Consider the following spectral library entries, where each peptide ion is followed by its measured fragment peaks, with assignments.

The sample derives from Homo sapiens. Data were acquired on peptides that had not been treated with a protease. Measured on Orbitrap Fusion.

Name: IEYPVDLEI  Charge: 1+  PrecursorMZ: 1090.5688
BEGIN PEAKS
146.548   15
146.564   12
169.134   209
173.446   14
183.113   18
197.129   159
201.124   60
215.139   87 a2
226.119   29
229.118   94
233.129   43
240.171   19
243.134   324 b2
261.123   110
261.145   10 y2
275.103   21
293.113   26
297.181   18
311.197   17
312.156   999
314.536   15
326.170   19
328.180   15
340.186   30
358.161   110
360.191   48
361.176   21
372.155   21
388.187   17
390.167   25
397.244   225
406.198   55 b3
412.209   20
418.161   57
418.747   11
423.188   54
425.239   301
439.255   24
441.198   11
460.241   13
471.246   20 y4-H2O
474.261   11
475.219   225
475.254   15 a4
503.249   32 b4
508.278   44
509.262   12
510.328   10
521.223   10
526.288   76
536.272   48
538.323   29
543.278   17
554.282   319
560.308   73
586.251   23
588.302   47
639.374   14
667.366   86 y6-H2O
672.323   28
685.378   90 y6
689.351   30 a6
699.331   22 b6-H2O
717.345   78 b6
830.428   13 b7
848.442   54 y7
873.667   14
END PEAKS
Confidence: almost certain

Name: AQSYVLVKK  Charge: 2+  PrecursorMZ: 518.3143
BEGIN PEAKS
102.055   17
110.071   34
120.081   14
129.102   541 y1-H2O
130.086   162 y1-NH3
136.076   102 immonium Y
141.065   14
147.113   179 y1
155.082   39
157.097   14
159.076   27
159.112   17
166.050   129
171.077   14
172.108   19 a2
173.128   12
173.443   64
175.108   42
183.076   313 b2-NH3
185.092   18
185.165   31 internal VL-CO
189.087   23
198.087   15
199.071   15
200.103   308 b2
213.160   68 internal VL
223.108   74 internal SY-CO
228.171   110 internal VK
235.145   31 internal YV-CO
251.103   248 internal SY
251.150   16
252.098   12
257.197   64 y2-H2O
261.172   11
263.139   59 internal YV
269.124   84 b3-H2O
270.108   39 b3-NH3
275.208   330 y2
287.135   62 b3
294.182   12
296.135   30
299.062   124
305.150   15
308.172   15
310.177   43
316.130   30
316.159   23
316.183   14
316.204   12
332.161   47 internal SYV-H2O
341.254   14 internal LVK
344.976   38
350.171   545 internal SYV
362.135   16
374.277   172 y3
376.223   81 internal YVL
379.164   13 internal QSY
404.220   12
409.221   28
415.038   15
415.163   34
418.233   14
420.944   12
433.210   60
435.262   34
445.246   81
449.239   23
461.203   119
463.256   303 internal SYVL
464.785   12
465.277   39
473.790   99 y8-H2O++
474.282   118 y8-NH3++
479.182   12
487.361   241 y4
500.795   43
514.231   30
523.310   13
534.331   38
544.315   14
562.324   90
573.305   40
574.285   75
576.295   11
583.319   12
586.430   205 y5
672.370   17
708.429   22
731.427   15
748.399   50
749.493   225 y6
765.453   14
818.519   15 y7-H2O
819.460   13
832.477   27
836.526   999 y7
878.145   18
878.263   15
878.360   14
947.555   120 y8-NH3
END PEAKS
Confidence: almost certain

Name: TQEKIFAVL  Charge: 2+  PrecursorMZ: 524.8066
BEGIN PEAKS
102.055   50 immonium E
108.044   31
110.071   76
119.081   198
121.084   30
129.066   28
129.102   442
132.102   598 y1
134.603   37
134.609   31
136.075   104
141.066   37
143.118   141
158.093   29
171.113   75
173.092   86
173.444   166
185.165   57
186.087   53
191.118   43
195.076   181
201.087   44
213.160   59 y2-H2O
224.176   28
228.170   44
229.118   64
230.113   388 b2
231.098   44
231.170   179 y2
233.166   38
239.154   999
240.098   39
240.134   132
241.083   37
242.150   51
243.135   37
247.144   37
258.108   53
258.145   121
261.160   63
264.773   29
277.118   26
279.171   65
282.126   29
314.172   37
316.438   29
316.463   80
316.484   47
316.505   27
325.892   30
329.182   68
331.234   43
332.197   92 internal IFA
341.146   43 b3-H2O
357.215   30
359.156   166 b3
360.208   30
376.182   52
387.211   31
395.726   152
421.311   41
421.345   53
424.292   32
432.297   46
442.270   39
446.277   35
453.184   34
460.293   174 internal KIFA
468.187   78
476.251   62
487.254   76 b4
488.284   43
541.335   68
558.290   55
559.363   74
561.341   72
564.315   46
572.338   58
582.328   198 b5-H2O
589.335   242
600.338   255 b5
622.333   39
641.404   37
657.359   89
671.372   166
705.357   153
717.389   66
745.382   44
747.407   157 b6
790.450   127 a7
793.499   45
800.434   85 b7-H2O
804.425   113
818.443   749 b7
819.502   66 y7
862.491   51
879.078   63
889.518   68 a8
917.513   94 b8
END PEAKS
Confidence: almost certain

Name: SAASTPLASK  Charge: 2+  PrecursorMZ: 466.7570
BEGIN PEAKS
110.071   18
113.071   16
114.091   17
120.081   22
129.102   151 y1-H2O
130.086   41 y1-NH3
131.082   978 a2
136.076   18
141.066   11 b2-H2O
143.082   48 internal AA
147.113   88 y1
153.102   12
157.097   11
159.077   749 b2
159.113   255
161.092   12 internal ST-CO
171.077   40 internal ST-H2O
171.113   22 internal TP-CO
173.445   19
181.098   13 internal TP-H2O
183.150   124 internal PL-CO
185.092   63
187.108   29
189.087   20 internal ST
196.109   12
199.108   22 internal TP
211.145   171 internal PL
212.104   30 b3-H2O
216.135   59 y2-H2O
224.103   23
228.171   18
229.166   56
230.114   95 b3
234.145   191 y2
242.114   59
250.119   12
258.163   63 y5++
266.114   15
268.130   45 internal STP-H2O
282.182   191 internal PLA
283.141   34
286.139   19 internal STP
287.172   36 y3-H2O
294.182   51 internal TPL-H2O
298.176   12
299.136   19 b4-H2O
300.167   18
305.183   322 y3
312.193   38 internal TPL
313.152   48
317.146   12 b4
337.187   12
339.166   14
341.219   21
347.229   25
351.203   46
353.220   26
363.204   13
365.219   23
369.214   109 internal PLAS
371.229   39
381.219   27
382.174   11
382.209   20
383.230   39 internal TPLA
387.225   39
399.235   51
406.247   15
418.267   109 y4
428.252   12
434.241   63
442.267   13
446.297   31
452.251   79
470.262   63
497.309   98 y5-H2O
505.277   46
512.320   36
515.319   999 y5
523.287   40
541.299   14
572.341   24
592.308   18
598.357   172 y6-H2O
610.322   19 b7-H2O
616.368   221 y6
626.355   12
631.416   43
650.353   101
666.358   20
667.375   63
685.388   46 y7-H2O
703.400   386 y7
713.385   29
728.437   27
738.413   35
745.459   90
756.426   92 y8-H2O
774.437   500 y8
845.473   23 y9
END PEAKS
Confidence: almost certain

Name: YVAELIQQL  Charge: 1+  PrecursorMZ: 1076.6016
BEGIN PEAKS
146.093   38
171.113   112
173.092   39
197.129   56
199.181   137
201.087   446
211.119   31
212.103   59
215.139   67
225.124   52
227.176   117
235.144   483 a2
239.114   107
240.098   435
242.150   416 y2-H2O
243.134   420
249.160   62
257.125   187
260.161   156 y2
263.139   561 b2
277.155   171
286.176   58
292.129   52
293.113   31
296.161   35 internal AEL-H2O
300.156   335 internal VAE
303.207   143
310.213   38
314.172   999 internal AEL
329.148   49
331.202   165
334.177   471 b3
338.208   72 internal ELI-H2O
353.182   188
354.166   146
355.234   105 internal LIQ
356.218   91 internal ELI
364.151   102
368.218   100
370.209   593 y3-H2O
371.193   231
374.172   84
376.224   135
385.245   87
388.187   55
388.220   75 y3
390.239   83
391.198   63
392.182   38
399.261   99
400.187   82
402.239   87
403.161   47
405.214   45
406.197   93
413.240   406 internal VAEL
418.199   104
427.256   234 internal AELI
432.214   78
435.225   215 a4
441.234   42
442.232   56
445.209   163 b4-H2O
447.261   112
449.240   143
459.261   61
463.219   896 b4
466.268   54
477.235   368
481.304   56
483.294   36 y4-H2O
484.277   76 y4-NH3
487.255   96
498.329   47
501.271   42
502.230   43
503.287   68
505.267   77
519.284   41
526.324   100
530.299   82
531.282   445
545.300   38
548.309   450 a5
555.315   50
558.294   126 b5-H2O
560.344   34
562.326   54
573.268   49
574.252   54
576.304   595 b5
590.320   100
591.278   34
616.371   32
644.367   102
661.392   73 a6
671.380   31 b6-H2O
689.388   128 b6
704.362   69
817.450   46 b7
END PEAKS
Confidence: almost certain

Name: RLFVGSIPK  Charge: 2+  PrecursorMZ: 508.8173
BEGIN PEAKS
101.107   12 immonium K
129.102   87 y1-H2O
130.086   20 y1-NH3
147.113   86 y1
209.129   15
225.171   15
226.155   84 y2-H2O
227.140   10 y2-NH3
244.166   342 y2
253.166   12 b2-NH3
400.234   14 b3-NH3
417.261   20 b3
488.336   13 a4
516.330   18 b4
556.324   11 b5-NH3
573.352   61 b5
615.363   31
625.347   17
630.374   24
632.389   131 a6
642.373   100 b6-H2O
643.358   38 b6-NH3
659.399   11
660.383   389 b6
715.463   38
727.463   40
728.447   68
743.458   22
745.473   999 a7
755.456   16 b7-H2O
773.467   291 b7
888.530   33
997.599   19
END PEAKS
Confidence: almost certain